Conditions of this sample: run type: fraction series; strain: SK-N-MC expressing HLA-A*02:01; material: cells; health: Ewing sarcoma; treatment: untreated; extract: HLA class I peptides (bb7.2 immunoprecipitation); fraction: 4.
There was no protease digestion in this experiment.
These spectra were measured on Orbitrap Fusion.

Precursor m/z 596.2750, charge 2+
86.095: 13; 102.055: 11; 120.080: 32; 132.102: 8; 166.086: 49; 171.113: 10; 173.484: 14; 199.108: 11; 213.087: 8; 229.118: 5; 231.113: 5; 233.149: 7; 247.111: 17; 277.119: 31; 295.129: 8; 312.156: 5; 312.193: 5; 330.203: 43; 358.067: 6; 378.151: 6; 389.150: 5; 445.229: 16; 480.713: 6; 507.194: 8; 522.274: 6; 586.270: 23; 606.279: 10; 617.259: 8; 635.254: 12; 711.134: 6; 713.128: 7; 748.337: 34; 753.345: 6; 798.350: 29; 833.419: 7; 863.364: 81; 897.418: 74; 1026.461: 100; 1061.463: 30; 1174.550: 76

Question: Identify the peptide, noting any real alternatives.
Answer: KM[+15.9949]YFPDVEF
Match confidence: almost certain, 99%

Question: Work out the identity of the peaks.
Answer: y1 at 166.09 | y2 at 295.13 | y5 at 606.28 | y6 at 753.35 | b4 at 586.27 | b6 at 798.35 | b7 at 897.42 | b8 at 1026.46 | y2-H2O at 277.12 | b4-CH4SO at 522.27 | b7-CH4SO at 833.42 | internal PD at 213.09 | internal VE at 229.12 | internal PDV at 312.16 | E immonium at 102.06 | F immonium at 120.08